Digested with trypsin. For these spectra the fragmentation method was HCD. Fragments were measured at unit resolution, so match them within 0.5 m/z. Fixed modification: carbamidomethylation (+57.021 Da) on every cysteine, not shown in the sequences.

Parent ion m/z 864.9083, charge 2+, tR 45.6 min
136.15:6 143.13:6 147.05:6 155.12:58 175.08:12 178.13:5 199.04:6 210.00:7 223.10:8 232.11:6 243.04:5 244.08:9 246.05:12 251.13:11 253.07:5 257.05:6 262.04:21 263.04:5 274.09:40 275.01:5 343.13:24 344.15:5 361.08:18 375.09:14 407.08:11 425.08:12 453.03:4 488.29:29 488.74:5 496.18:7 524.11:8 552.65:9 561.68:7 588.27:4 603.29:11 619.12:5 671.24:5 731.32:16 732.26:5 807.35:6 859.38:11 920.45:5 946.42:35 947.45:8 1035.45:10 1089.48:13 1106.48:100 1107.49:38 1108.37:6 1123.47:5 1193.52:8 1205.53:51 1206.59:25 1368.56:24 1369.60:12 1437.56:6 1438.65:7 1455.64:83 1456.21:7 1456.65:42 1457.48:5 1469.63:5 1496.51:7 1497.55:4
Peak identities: 175.08 -> y1 | 262.04 -> y2 | 375.09 -> y3 | 488.29 -> y4 | 603.29 -> y5 | 731.32 -> y6 | 859.38 -> y7 | 946.42 -> y8 | 1106.48 -> y9 | 1205.53 -> y10 | 1368.56 -> y11 | 1455.64 -> y12 | 143.13 -> b1 | 274.09 -> b2 | 361.08 -> b3 | 524.11 -> b4 | 244.08 -> y2-H2O | 1089.48 -> y9-NH3 | 1437.56 -> y12-H2O | 1438.65 -> y12-NH3 | 257.05 -> b2-NH3 | 343.13 -> b3-H2O | 246.05 -> a2 | 496.18 -> a4 | 136.15 -> Y immonium | 732.26 -> y6 iso1 | 947.45 -> y8 iso1 | 1107.49 -> y9 iso1 | 1206.59 -> y10 iso1 | 1369.60 -> y11 iso1
Putative peptide: [+43.0058]-VMSYVCSQQDILSR, very low, 35%; or anything else, moderate, 65%
Neutral mass: 1727.802 Da